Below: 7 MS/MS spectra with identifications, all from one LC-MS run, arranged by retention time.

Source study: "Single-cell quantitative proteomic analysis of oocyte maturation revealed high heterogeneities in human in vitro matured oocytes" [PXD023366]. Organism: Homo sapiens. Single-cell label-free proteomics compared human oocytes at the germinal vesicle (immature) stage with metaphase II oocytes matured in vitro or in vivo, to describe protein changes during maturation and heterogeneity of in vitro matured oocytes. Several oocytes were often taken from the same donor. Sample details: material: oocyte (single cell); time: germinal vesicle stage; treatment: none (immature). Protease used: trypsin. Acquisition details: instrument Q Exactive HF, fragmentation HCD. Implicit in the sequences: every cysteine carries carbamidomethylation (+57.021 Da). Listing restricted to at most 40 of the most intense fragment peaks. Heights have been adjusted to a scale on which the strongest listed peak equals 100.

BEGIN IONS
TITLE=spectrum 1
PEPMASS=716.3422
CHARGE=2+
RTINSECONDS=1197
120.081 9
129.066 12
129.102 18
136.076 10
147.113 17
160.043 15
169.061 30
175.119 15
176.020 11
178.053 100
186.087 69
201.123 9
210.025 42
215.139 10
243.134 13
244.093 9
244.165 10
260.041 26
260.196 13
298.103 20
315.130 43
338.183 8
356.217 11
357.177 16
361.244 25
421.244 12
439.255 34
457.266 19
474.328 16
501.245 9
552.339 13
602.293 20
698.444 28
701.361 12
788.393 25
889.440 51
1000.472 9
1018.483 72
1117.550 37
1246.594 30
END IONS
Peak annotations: 175.119 = y1 +R, 338.183 = y2 +Y, 501.245 = y3 +Y, 602.293 = y4 +T, 701.361 = y5 +V, 788.393 = y6 +S, 889.440 = y7 +T, 1018.483 = y8 +E, 1117.550 = y9 +V, 1246.594 = y10 +E, 186.087 = b2 +GQ, 315.130 = b3 +E, 1000.472 = y8-H2O, 169.061 = b2-NH3, 298.103 = b3-NH3, 201.123 = VT internal, 357.177 = QEV internal, 136.076 = immonium Y
Top candidate: GQEVETSVTYYR (confident)
Mods: none
Molecular formula: C62H94N16O23
Share of listed intensity explained: 51%
Cleavages seen: 10 of 11

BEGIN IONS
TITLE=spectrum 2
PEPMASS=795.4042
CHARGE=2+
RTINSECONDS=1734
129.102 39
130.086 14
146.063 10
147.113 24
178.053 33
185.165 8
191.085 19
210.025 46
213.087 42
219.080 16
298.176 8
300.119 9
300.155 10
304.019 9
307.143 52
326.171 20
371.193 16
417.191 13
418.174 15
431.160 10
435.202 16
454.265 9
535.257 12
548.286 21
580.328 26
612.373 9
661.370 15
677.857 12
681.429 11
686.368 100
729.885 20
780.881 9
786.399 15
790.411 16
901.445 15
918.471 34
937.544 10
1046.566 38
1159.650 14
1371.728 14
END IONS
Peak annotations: 147.113 = y1 +K, 307.143 = y2 +C, 435.202 = y3 +Q, 548.286 = y4 +L, 661.370 = y5 +L, 790.411 = y6 +E, 918.471 = y7 +Q, 1046.566 = y8 +K, 1159.650 = y9 +I, 580.328 = y9²⁺, 1371.728 = y11 +PD, 686.368 = y11²⁺, 729.885 = y12²⁺ +S, 219.080 = b2 +MS, 431.160 = b4 +PD, 129.102 = y1-H2O, 130.086 = y1-NH3, 417.191 = y3-H2O, 418.174 = y3-NH3, 901.445 = y7-NH3, 677.857 = y11-NH3²⁺, 191.085 = a2, 786.399 = parent-H2O²⁺, 213.087 = PD internal, 300.119 = SPD internal, 326.171 = PDI internal, 371.193 = QEL internal, 454.265 = PDIK internal
Top candidate: MSPDIKQELLQCK (confident)
Mods: only the fixed ones
Molecular formula: C67H116N18O22S2
Share of listed intensity explained: 79%
Cleavages seen: 11 of 12

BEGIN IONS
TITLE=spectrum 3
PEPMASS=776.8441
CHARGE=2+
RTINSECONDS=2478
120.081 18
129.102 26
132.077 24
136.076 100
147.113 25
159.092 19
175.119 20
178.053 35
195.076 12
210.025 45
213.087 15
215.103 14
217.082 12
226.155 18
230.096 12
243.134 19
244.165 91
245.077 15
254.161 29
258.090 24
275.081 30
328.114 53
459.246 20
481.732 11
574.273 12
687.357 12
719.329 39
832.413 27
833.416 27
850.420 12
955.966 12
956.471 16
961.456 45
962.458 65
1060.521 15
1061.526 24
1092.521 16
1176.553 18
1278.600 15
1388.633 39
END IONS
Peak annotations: 175.119 = y1 +R, 459.246 = y3 +FH, 574.273 = y4 +D, 687.357 = y5 +L, 850.420 = y6 +Y, 1092.521 = y8 +QN, 1278.600 = y9 +W, 275.081 = b2 +NC, 832.413 = y6-H2O, 120.081 = immonium F, 136.076 = immonium Y, 159.092 = immonium W, 833.416 = y6-H2O M+1
Top candidate: NCWQNYLDFHR (confident)
Mods: only the fixed ones
Molecular formula: C69H93N21O19S
Share of listed intensity explained: 30%
Cleavages seen: 7 of 10

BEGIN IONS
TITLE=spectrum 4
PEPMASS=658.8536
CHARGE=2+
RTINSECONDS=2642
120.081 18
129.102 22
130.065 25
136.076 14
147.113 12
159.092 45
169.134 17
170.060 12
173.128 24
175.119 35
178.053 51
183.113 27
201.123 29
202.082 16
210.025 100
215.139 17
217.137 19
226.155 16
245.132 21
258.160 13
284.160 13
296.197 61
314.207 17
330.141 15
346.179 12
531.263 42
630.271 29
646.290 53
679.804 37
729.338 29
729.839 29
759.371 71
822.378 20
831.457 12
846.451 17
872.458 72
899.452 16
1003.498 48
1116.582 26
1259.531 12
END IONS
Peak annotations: 175.119 = y1 +R, 531.263 = y4 +QNN, 646.290 = y5 +D, 759.371 = y6 +L, 872.458 = y7 +L, 1003.498 = y8 +M, 1116.582 = y9 +L, 201.123 = b2 +VT, 314.207 = b3 +L, 183.113 = b2-H2O, 296.197 = b3-H2O, 173.128 = a2, 215.139 = TL internal, 217.137 = LM-CO internal, 245.132 = LM internal, 346.179 = TLM internal
Top candidate: VTLMLLDQNNR (confident)
Mods: none
Molecular formula: C55H97N17O18S
Share of listed intensity explained: 49%
Cleavages seen: 7 of 10

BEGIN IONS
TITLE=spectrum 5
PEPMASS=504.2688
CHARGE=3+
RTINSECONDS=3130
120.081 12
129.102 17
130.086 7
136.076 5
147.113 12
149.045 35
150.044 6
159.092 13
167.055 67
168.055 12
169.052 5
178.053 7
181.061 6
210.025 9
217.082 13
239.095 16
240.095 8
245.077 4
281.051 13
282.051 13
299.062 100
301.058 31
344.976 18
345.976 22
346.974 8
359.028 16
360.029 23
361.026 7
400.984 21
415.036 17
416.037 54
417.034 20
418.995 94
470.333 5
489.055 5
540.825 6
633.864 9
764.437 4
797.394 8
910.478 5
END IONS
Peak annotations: 147.113 = y1 +K, 470.333 = y4 +LPI, 540.825 = y9²⁺, 633.864 = y10²⁺ +W, 245.077 = b2 +DE, 797.394 = b6, 129.102 = y1-H2O, 130.086 = y1-NH3, 217.082 = a2, 159.092 = immonium W
Top candidate: DEWLRPEDLPIK (probable)
Mods: none
Molecular formula: C69H107N17O21
Share of listed intensity explained: 13%
Cleavages seen: 5 of 11

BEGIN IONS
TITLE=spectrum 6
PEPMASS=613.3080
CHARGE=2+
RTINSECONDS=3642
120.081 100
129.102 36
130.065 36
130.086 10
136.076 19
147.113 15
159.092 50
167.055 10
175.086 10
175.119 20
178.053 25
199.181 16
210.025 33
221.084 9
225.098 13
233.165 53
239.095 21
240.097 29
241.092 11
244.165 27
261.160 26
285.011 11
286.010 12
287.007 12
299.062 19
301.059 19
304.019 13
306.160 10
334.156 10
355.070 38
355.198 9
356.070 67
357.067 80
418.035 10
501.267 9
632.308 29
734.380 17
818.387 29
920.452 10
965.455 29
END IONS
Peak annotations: 147.113 = y1 +K, 244.165 = y2 +P, 501.267 = y4 +QE, 632.308 = y5 +M, 818.387 = y6 +W, 965.455 = y7 +F, 261.160 = b2 +LF, 129.102 = y1-H2O, 130.086 = y1-NH3, 355.198 = y3-H2O, 233.165 = a2, 120.081 = immonium F, 159.092 = immonium W
Top candidate: LFFWMQEPK (confident)
Mods: none
Molecular formula: C61H84N12O13S
Share of listed intensity explained: 42%
Cleavages seen: 6 of 8

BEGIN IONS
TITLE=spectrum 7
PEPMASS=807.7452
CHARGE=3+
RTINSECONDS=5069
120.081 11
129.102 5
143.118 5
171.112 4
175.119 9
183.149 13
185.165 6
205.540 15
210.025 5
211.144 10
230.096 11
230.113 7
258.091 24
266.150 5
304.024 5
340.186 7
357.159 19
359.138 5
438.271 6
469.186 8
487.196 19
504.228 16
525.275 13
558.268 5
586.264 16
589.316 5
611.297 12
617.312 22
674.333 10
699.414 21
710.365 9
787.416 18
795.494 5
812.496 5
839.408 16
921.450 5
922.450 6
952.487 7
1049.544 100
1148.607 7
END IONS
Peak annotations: 175.119 = y1 +R, 611.297 = y4 +YLC, 710.365 = y5 +V, 839.408 = y6 +E, 952.487 = y7 +L, 1049.544 = y8 +P, 525.275 = y8²⁺, 1148.607 = y9 +V, 171.112 = b2 +VA, 674.333 = b6, 787.416 = b7 +I, 143.118 = a2, 183.149 = IP-CO internal, 211.144 = IP internal, 230.096 = PC-CO internal, 230.113 = TQ internal, 258.091 = PC internal, 340.186 = PLE internal, 357.159 = PCV internal, 359.138 = PCT internal, 438.271 = QVPL internal, 487.196 = PCTQ internal, 504.228 = PCVF internal, 586.264 = PCTQV internal, 617.312 = PCVFI internal, 120.081 = immonium F
Top candidate: VAPCVFIPCTQVPLEVYLCR (confident)
Mods: only the fixed ones
Molecular formula: C109H173N27O29S3
Share of listed intensity explained: 80%
Cleavages seen: 10 of 19